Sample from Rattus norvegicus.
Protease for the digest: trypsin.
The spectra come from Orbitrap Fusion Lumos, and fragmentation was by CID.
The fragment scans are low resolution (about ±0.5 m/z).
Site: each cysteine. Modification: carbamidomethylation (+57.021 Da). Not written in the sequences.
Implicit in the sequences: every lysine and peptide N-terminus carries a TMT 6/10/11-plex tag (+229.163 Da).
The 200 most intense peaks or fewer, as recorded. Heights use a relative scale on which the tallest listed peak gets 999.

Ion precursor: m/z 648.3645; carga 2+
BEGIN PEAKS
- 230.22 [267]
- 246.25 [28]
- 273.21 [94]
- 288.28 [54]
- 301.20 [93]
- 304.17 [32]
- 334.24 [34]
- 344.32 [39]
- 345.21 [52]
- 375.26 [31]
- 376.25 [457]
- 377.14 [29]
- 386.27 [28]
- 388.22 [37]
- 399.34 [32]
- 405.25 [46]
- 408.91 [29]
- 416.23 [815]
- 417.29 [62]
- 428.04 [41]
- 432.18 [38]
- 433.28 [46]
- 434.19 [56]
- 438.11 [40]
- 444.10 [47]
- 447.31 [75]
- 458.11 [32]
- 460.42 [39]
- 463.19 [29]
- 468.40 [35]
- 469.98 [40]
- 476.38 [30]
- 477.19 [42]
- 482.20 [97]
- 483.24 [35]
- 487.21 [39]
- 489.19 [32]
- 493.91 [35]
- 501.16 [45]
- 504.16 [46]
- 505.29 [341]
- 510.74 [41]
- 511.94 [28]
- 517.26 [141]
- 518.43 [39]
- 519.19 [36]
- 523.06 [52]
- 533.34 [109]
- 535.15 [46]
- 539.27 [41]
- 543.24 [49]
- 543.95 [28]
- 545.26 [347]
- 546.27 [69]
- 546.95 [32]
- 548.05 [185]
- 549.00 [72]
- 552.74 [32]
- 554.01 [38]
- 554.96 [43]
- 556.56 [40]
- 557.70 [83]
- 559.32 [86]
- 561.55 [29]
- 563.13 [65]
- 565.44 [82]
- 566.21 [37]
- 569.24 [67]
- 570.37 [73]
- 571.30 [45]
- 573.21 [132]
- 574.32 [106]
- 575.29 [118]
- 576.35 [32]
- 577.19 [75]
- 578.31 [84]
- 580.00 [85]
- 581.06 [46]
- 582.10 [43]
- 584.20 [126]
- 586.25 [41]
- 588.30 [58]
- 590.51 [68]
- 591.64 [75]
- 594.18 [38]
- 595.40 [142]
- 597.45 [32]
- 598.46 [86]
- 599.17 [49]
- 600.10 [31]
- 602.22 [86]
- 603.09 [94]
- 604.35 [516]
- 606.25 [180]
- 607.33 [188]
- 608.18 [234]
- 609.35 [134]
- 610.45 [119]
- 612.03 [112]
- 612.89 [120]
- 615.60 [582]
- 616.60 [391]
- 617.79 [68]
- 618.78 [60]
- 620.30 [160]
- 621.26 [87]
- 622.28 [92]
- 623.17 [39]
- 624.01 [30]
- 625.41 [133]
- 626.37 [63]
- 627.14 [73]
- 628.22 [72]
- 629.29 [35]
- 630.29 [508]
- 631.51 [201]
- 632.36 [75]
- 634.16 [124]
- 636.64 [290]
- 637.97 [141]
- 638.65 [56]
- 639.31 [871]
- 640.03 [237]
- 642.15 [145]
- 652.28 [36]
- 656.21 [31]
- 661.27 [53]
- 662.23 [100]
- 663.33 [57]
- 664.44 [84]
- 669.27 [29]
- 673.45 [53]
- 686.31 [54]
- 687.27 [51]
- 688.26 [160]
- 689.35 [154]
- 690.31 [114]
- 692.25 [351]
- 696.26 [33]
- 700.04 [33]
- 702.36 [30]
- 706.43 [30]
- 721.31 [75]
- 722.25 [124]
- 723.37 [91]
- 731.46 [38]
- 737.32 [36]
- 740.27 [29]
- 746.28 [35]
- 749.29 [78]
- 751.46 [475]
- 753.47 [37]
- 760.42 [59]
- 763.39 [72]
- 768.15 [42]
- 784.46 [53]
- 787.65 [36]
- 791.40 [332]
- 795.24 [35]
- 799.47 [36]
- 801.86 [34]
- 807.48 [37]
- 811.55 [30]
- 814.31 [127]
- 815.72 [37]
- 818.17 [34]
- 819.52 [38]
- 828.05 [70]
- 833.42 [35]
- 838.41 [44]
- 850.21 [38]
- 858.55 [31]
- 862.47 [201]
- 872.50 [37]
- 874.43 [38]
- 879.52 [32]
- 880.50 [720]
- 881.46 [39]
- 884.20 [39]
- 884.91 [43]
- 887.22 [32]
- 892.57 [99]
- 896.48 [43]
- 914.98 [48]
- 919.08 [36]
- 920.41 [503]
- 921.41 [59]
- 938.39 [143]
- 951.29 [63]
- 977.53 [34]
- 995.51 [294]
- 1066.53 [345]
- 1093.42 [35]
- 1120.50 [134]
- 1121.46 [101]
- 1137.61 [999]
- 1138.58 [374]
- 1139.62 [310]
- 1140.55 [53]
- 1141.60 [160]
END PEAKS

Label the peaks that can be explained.
376.25 (y1 +K), 505.29 (y2 +E), 604.35 (y3 +V), 751.46 (y4 +F), 880.50 (y5 +E), 995.51 (y6 +D), 301.20 (b1 +A), 416.23 (b2 +D), 545.26 (b3 +E), 692.25 (b4 +F), 791.40 (b5 +V), 920.41 (b6 +E), 862.47 (y5-18), 977.53 (y6-18), 273.21 (a1), 388.22 (a2), 517.26 (a3), 639.31 (precursor-18^2), 377.14 (y1+i), 417.29 (b2+i), 546.27 (b3+i), 881.46 (y5+i), 921.41 (b6+i)

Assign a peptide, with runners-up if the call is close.
ADEFVEK - 99%

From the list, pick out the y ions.
y1, y2, y3, y4, y5 and y6.

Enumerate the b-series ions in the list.
b1, b2, b3, b4, b5 and b6.

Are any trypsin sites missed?
No missed cleavages.